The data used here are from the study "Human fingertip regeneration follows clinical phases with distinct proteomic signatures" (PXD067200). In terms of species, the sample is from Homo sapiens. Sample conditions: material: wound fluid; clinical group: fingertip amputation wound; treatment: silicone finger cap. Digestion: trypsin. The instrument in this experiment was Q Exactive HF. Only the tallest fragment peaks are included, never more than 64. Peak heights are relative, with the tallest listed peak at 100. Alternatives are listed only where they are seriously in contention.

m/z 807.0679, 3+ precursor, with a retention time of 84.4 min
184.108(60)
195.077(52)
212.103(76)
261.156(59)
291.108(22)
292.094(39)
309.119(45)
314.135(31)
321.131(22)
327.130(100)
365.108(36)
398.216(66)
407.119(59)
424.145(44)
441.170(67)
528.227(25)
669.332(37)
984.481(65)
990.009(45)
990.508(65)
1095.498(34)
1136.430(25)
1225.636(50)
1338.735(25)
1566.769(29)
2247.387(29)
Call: NPNDPDTVDIILQSLDRDHNK, probability 90%
Modifications: none | Elemental formula: C101H163N31O38 | Monoisotopic mass: 2418.1775 Da | Mass error: +1.8 ppm | Intensity explained: 78% | Protein match: Hornerin (HRNR, Q86YZ3) | Position in protein: 47-67 | Precursor neutral mass: 2418.182 Da
Fragment matches: a2 184.11; b2-NH3 195.08; b2 212.10; y2 261.16; b3-NH3 309.12; int. PDT 314.14; int. PND 327.13; y3 398.22; b4-NH3 424.15; b4 441.17; int. PDTVD 528.23; y5 669.33; y8 984.48; y17(2+) 990.01; y17(2+)+i 990.51; y9-NH3 1095.50; y10 1225.64; y11 1338.74